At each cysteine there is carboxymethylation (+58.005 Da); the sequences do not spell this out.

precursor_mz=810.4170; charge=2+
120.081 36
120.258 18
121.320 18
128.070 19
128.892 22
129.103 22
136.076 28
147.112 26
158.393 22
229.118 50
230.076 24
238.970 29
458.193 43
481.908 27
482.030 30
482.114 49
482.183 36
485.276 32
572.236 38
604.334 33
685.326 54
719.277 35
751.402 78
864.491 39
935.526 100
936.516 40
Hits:
1. [Formyl]-SINDNIAIFTEVQK | 0.85
2. something else | 0.15
Elemental formula: C71H114N18O25
Calculated mass: 1618.8203 Da
Precursor error: -0.5 ppm
Bond coverage: 8 of 13
From protein: Cytoskeleton-associated protein 4 (CKAP4, Q07065)
Position in protein: 247-260
Organism: Homo sapiens
Measured neutral mass: 1618.819 Da
Stretches of unproven order: S1-I2, N3-D4, T10-Q13
Ions assigned:
120.08 → F immonium
129.10 → y1-18
147.11 → y1
229.12 → b2
458.19 → b4
485.28 → y4-18
572.24 → b5
604.33 → y5
685.33 → b6
751.40 → y6
864.49 → y7
935.53 → y8

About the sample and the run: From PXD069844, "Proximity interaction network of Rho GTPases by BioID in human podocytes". Origin (species): Homo sapiens. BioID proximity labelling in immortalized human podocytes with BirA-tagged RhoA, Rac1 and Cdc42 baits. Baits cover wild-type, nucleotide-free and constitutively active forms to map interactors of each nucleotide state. Experimental condition: material: immortalized podocytes, streptavidin pulldown; treatment: BioID bait Cdc42; genotype: wild type. Peptides were produced with trypsin as the protease. Spectrometer: Orbitrap Fusion.